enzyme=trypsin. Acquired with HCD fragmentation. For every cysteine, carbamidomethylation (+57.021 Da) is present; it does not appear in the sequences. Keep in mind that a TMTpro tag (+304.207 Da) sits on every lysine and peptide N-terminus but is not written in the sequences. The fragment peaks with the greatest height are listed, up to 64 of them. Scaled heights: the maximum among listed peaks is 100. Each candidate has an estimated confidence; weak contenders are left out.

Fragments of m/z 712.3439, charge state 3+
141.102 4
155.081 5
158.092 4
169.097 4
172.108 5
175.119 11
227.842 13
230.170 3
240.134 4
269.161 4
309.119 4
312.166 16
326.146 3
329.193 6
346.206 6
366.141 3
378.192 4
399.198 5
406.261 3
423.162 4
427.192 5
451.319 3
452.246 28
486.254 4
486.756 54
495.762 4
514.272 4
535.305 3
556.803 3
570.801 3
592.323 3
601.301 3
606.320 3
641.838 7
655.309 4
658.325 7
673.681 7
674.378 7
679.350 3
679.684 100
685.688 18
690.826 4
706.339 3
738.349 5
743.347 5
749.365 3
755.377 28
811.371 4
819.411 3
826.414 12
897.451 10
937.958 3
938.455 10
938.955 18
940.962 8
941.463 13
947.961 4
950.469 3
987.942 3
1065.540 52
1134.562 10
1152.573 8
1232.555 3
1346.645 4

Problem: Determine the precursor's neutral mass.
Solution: Take the m/z, subtract 1.00728, multiply what remains by 3, and you get 2134.010 Da.

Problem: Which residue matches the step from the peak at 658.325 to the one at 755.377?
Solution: The gap equals 97.052 and corresponds to proline (P), which has a residue mass of 97.053.

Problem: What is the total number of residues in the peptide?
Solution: The peptide is 19 residues long.

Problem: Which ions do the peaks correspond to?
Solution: y_1 at 175.12; y_3 at 329.19; y_6 at 514.27; y_7 at 601.30; y_8 at 658.33; y_9 at 755.38; y_9++ at 378.19; y_10 at 826.41; y_11 at 897.45; y_13 at 1065.54; b_1 at 406.26; b_2 at 535.31; b_3++ at 346.21; b_5++ at 452.25; b_9++ at 655.31; b_10++ at 690.83; b_13++ at 811.37; y_1-NH3 at 158.09; y_3-NH3 at 312.17; y_9-NH3 at 738.35; y_12-H2O at 950.47; y_14-H3PO4 at 1134.56; y_16-H3PO4 at 1346.65; b_3-NH3 at 674.38; b_6-H3PO4++ at 486.76; b_8-H3PO4++ at 570.80; b_9-H3PO4++ at 606.32; b_10-H3PO4++ at 641.84; b_15-H3PO4++ at 819.41; prec-H3PO4+++ at 679.68; prec-H2O+++ at 706.34; int. PA-CO at 141.10; int. PG at 155.08; int. PA at 169.10; int. PAA at 240.13; int. PGSGGA at 427.19

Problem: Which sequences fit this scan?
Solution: TERPDS[Phospho]PAAAPGSGGAPGR
Certainty: confident